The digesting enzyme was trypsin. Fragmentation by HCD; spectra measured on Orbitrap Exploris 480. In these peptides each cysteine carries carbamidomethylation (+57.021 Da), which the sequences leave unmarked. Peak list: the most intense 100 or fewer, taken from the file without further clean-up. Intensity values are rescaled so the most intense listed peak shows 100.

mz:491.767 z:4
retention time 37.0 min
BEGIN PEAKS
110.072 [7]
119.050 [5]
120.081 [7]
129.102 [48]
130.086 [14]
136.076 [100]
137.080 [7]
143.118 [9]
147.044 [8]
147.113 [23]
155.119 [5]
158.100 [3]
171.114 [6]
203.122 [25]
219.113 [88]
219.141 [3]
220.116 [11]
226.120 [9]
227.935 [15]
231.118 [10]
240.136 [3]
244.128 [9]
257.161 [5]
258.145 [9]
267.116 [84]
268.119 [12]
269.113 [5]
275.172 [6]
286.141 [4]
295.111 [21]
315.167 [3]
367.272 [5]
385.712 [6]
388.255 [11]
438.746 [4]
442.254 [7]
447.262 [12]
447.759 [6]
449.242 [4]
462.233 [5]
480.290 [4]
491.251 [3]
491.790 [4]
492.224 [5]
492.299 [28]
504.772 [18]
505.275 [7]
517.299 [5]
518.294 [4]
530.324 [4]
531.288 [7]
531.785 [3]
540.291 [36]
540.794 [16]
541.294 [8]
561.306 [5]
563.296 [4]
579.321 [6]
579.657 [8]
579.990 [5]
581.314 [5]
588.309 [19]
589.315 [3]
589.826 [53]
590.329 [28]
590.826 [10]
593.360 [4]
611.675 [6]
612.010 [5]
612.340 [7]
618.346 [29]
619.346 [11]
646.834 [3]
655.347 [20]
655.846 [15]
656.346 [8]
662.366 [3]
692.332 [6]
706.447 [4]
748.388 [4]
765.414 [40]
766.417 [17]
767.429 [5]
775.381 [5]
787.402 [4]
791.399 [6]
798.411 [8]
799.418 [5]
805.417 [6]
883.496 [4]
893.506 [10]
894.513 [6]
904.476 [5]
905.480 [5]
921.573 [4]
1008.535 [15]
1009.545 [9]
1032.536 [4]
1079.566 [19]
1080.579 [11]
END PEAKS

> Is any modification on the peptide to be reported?
No modifications to list.

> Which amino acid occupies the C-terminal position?
K, lysine.

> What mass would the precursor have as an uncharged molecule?
1963.039 Da, which is the difference m/z − 1.00728 multiplied by 4.

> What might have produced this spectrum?
* MPPSHQLDHSKLLGYLK - high, 99%

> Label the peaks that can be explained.
147.113 [y1], 480.290 [y4], 593.360 [y5], 706.447 [y6], 921.573 [y8], 579.321 [y15+++], 611.675 [y16+++], 791.399 [b7], 129.102 [y1-H2O], 130.086 [y1-NH3], 655.347 [precursor+++], 110.072 [H immonium], 136.076 [Y immonium], 137.080 [Y immonium isotope], 579.657 [y15+++ isotope], 579.990 [y15+++ 2nd isotope], 612.010 [y16+++ isotope], 612.340 [y16+++ 2nd isotope]

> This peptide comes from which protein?
Rho GTPase-activating protein 1 (Arhgap1, Q5FWK3, Mus musculus), residues 93 to 109 (other genes whose proteins hold it: 2).